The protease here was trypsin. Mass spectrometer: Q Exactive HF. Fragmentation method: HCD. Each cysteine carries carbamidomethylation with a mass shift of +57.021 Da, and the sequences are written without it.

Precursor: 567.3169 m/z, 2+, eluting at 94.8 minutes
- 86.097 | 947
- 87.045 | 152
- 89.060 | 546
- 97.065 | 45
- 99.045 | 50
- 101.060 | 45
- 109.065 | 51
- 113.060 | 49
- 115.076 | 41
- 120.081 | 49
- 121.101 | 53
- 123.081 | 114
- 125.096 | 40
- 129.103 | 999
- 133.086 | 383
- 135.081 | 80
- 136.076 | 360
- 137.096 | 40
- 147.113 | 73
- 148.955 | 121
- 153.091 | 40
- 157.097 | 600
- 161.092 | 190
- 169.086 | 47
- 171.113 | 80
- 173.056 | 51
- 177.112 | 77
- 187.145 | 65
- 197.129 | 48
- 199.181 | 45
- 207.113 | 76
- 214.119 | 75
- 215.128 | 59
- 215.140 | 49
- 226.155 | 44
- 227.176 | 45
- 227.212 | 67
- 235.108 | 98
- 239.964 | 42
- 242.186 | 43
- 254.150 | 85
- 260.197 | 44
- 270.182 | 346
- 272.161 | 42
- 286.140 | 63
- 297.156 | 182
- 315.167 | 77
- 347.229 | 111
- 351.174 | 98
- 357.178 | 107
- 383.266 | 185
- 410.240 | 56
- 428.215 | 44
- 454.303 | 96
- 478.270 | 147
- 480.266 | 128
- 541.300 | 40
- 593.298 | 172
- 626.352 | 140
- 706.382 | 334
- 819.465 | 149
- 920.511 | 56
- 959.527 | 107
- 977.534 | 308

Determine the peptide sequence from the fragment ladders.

The precursor ion at m/z 567.3169 carries charge 2+, so its neutral mass is 1132.619 Da.

y series (read from the C-terminus; start 19.018, water plus a proton):
y1 147.113: +128.095 = K
y2 260.197: +113.084 = L/I
y3 347.229: +87.032 = S
y4 478.270: +131.041 = M
y5 593.298: +115.028 = D
y6 706.382: +113.084 = L/I
y7 819.465: +113.083 = L/I
y8 920.511: +101.046 = T
y9 977.534: +57.023 = G
Gap from the last y ion to MH+: 156.09 = a mass that would fit R, or G + V

b series from the N-terminal end, starting value H+ (1.007):
b? 157.097: +156.090 = a mass that would fit R, or G + V
b? 214.119: +57.022 = G
b? 315.167: +101.048 = T

Partial sequence: [gap 156.090]GTLLDMSLK. Each L may be isoleucine.

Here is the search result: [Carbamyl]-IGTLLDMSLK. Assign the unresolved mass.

156.090 Da is [Carbamyl]-I, whose residues add up to 156.090.
The peptide's calculated mass is 1132.616 Da.

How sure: 90%
Fragment assignments: 86.097 = Imm-L/I; 129.103 = a1; 147.113 = y1; 157.097 = b1; 187.145 = int TL-CO; 197.129 = int TL-H2O; 199.181 = int LL-CO; 214.119 = b2; 215.140 = int TL; 227.176 = int LL; 242.186 = y2-H2O; 254.150 = int GTL-H2O; 260.197 = y2; 272.161 = int GTL; 315.167 = b3; 347.229 = y3; 410.240 = y7++; 478.270 = y4; 480.266 = y9-H2O++; 593.298 = y5; 706.382 = y6; 819.465 = y7; 920.511 = y8; 959.527 = y9-H2O; 977.534 = y9